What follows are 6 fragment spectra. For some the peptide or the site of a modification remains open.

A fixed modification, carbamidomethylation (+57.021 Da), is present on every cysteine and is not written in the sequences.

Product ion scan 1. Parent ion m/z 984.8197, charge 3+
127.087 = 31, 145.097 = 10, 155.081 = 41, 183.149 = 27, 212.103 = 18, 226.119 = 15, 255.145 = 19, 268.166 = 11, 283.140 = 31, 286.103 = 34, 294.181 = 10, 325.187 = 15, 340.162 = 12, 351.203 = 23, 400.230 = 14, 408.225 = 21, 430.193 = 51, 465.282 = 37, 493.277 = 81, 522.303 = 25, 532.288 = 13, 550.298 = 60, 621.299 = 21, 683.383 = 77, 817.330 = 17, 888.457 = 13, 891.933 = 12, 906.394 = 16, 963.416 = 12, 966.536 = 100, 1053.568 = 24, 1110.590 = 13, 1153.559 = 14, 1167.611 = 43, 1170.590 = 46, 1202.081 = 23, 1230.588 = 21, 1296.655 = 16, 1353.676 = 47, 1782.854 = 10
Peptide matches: no peptide assigned
Measured neutral mass: 2951.437 Da

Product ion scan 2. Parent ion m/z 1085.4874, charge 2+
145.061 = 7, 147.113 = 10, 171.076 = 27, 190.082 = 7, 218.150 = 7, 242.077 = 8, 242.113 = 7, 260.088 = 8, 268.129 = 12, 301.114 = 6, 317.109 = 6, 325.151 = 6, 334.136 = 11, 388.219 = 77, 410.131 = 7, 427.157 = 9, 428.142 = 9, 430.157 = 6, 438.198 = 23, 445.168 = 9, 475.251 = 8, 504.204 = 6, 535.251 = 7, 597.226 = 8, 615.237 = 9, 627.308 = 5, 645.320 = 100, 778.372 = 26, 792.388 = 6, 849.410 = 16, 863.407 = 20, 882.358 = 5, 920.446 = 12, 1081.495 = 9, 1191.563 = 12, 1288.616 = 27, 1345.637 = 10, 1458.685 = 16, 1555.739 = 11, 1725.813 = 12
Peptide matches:
  GSDGQP(ox)GPP(ox)GPP(ox)GTAGFP(ox)GSP(ox)GAK - 75%
Measured neutral mass: 2168.960 Da
Peak identities: 645.32 y7, 388.22 y4, 1288.62 y14, 171.08 internal P(ox)G, 778.37 y17++, 438.20 internal P(ox)GPP(ox)G, 863.41 y19++, 849.41 y9, 1458.69 y16, 1725.81 y19, 920.45 y10, 268.13 internal P(ox)GP, 1191.56 y13, 1555.74 y17, 1345.64 y15, 147.11 y1, 445.17 b5, 428.14 b5-NH3, 427.16 b5-H2O, 615.24 b7, 242.08 b3-H2O, 475.25 y5, 260.09 b3, 597.23 b7-H2O, 535.25 internal P(ox)GPP(ox)GP, 145.06 b2, 242.11 internal QP(ox), 218.15 y2, 792.39 y8, 317.11 b4, 301.11 internal DGQ, 325.15 internal GPP(ox)G, 627.31 y7-H2O, 882.36 b10

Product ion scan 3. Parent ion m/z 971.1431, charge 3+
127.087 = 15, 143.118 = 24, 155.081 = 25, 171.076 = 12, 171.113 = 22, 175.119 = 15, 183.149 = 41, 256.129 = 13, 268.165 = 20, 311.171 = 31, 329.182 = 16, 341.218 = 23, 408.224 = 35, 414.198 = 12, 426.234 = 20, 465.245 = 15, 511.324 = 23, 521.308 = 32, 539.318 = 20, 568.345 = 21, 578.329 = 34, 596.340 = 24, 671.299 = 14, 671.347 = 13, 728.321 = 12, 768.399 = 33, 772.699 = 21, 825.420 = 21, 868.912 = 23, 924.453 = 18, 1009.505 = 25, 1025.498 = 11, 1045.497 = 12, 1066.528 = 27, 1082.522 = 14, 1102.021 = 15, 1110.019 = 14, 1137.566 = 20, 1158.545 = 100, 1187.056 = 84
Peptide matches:
  GLTGPIGP(ox)P(ox)GPAGAP(ox)GDKGEAGPSGPP(ox)GPTGAR - 30%
Measured neutral mass: 2910.407 Da
Peak identities: 1158.55 y26++, 1187.06 y27++, 408.22 b5-H2O, 578.33 b7-H2O, 768.40 y8, 521.31 b6-H2O, 311.17 b4-H2O, 1066.53 y12, 1009.51 y11, 155.08 internal GP, 143.12 a2, 596.34 b7, 511.32 a6, 868.91 y19++, 171.11 b2, 825.42 y9, 568.35 a7, 268.17 internal GPI, 539.32 b6, 1137.57 y13, 426.23 b5, 329.18 b4, 127.09 internal GP-CO, 175.12 y1, 1102.02 y25++, 671.35 y7, 256.13 internal TGP, 414.20 internal P(ox)GDK, 1045.50 y24++, 171.08 internal GP(ox)

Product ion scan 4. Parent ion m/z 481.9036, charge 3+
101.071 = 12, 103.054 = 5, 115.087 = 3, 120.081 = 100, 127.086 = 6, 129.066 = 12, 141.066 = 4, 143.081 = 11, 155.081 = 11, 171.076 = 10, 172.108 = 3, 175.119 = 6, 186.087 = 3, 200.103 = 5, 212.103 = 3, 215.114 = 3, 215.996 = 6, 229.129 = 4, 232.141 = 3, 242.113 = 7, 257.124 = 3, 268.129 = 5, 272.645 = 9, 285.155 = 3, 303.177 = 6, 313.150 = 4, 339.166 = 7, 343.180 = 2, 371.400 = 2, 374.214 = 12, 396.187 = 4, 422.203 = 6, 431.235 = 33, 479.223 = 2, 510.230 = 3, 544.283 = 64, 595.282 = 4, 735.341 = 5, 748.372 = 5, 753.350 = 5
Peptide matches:
  GAAGPP(ox)GATGFP(ox)GAAGR - 70%
Measured neutral mass: 1442.689 Da
Peak identities: 120.08 Imm-F, 544.28 y6, 431.24 y5, 129.07 b2, 101.07 a2, 374.21 y4, 143.08 internal AA, 155.08 internal GP, 171.08 internal P(ox)G, 272.65 y6++, 339.17 internal AGPP(ox), 242.11 internal P(ox)GA, 175.12 y1, 303.18 y3, 127.09 internal GP-CO, 735.34 b10-H2O, 200.10 b3, 268.13 internal GPP(ox), 753.35 b10, 748.37 y8, 229.13 a4, 595.28 b8, 313.15 internal P(ox)GAA, 232.14 y2, 257.12 b4, 172.11 a3, 115.09 internal AA-CO, 215.11 y2-NH3

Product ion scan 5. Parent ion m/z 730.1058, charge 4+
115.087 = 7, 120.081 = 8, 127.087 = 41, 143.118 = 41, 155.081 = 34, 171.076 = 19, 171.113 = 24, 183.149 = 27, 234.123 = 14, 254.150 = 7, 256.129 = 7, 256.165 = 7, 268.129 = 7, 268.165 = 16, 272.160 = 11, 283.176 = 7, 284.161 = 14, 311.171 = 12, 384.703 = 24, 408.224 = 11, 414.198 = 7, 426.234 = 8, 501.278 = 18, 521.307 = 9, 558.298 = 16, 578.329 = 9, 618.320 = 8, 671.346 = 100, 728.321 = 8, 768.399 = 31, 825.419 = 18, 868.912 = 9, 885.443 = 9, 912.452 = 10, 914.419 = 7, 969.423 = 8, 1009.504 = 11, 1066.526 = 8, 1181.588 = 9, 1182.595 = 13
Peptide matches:
  GLTGPIGPP(ox)GP(ox)AGAP(ox)GDKGESGP(ox)SGP(ox)AGPTGAR - 10%
  GLTGPIGP(ox)P(ox)GPAGAP(ox)GDKGESGP(ox)SGP(ox)AGPTGAR - 10%
  GLTGPIGP(ox)P(ox)GP(ox)AGAP(ox)GDKGESGP(ox)SGPAGPTGAR - 10%
  GLTGPIGP(ox)P(ox)GP(ox)AGAP(ox)GDKGESGPSGP(ox)AGPTGAR - 10%
These differ only in where the modification sits.
Measured neutral mass: 2916.394 Da
Peak identities under the best match: 143.12 a2, 171.11 b2, 501.28 y5, 268.17 internal GPI, 558.30 y6, 311.17 b4-H2O, 272.16 b3, 408.22 b5-H2O, 578.33 b7-H2O, 521.31 b6-H2O, 426.23 b5, 254.15 b3-H2O, 256.13 internal TGP, 268.13 internal GPP(ox), 414.20 internal P(ox)GDK

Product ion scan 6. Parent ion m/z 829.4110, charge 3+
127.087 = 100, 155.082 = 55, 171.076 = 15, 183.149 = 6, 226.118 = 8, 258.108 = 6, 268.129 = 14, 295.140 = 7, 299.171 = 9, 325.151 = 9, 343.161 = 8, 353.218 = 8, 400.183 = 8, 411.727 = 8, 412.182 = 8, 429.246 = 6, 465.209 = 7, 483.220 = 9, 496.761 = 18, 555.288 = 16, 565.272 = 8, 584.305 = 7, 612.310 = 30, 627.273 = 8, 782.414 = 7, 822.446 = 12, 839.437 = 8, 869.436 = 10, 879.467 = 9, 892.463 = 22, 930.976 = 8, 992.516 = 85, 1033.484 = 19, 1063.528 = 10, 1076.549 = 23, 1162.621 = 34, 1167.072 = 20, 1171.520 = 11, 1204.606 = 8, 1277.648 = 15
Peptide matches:
  GPP(ox)GSAGSP(ox)GKDGLNGLP(ox)GPIGP(ox)P(ox)GPR - 15%
  GPP(ox)GSAGSP(ox)GKDGLNGLP(ox)GPIGPP(ox)GP(ox)R - 15%
These differ only in where the modification sits.
Measured neutral mass: 2485.211 Da
Peak identities under the best match: 127.09 a2, 992.52 y10, 155.08 b2, 1162.62 y12, 612.31 y6, 496.76 y10++, 555.29 y5, 171.08 internal P(ox)G, 268.13 b3, 822.45 y8, 325.15 b4, 299.17 internal P(ox)GK, 879.47 y9, 483.22 b6, 627.27 b8, 400.18 internal DGLN, 412.18 b5, 411.73 y8++, 465.21 b6-H2O, 584.31 internal P(ox)GKDGL, 258.11 internal P(ox)GS

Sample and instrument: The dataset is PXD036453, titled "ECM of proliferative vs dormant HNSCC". Species in the dataset: Homo sapiens and Mus musculus. Tumors mechanically disrupted, decellularized by sequential buffer extraction (CNCS kit) to enrich insoluble ECM; reduced (DTT), alkylated, PNGaseF-deglycosylated, Lys-C/trypsin digested, desalted; label-free LC-MS/MS on Orbitrap. Cleavage enzyme: trypsin. Acquisition instrument: LTQ Orbitrap Velos.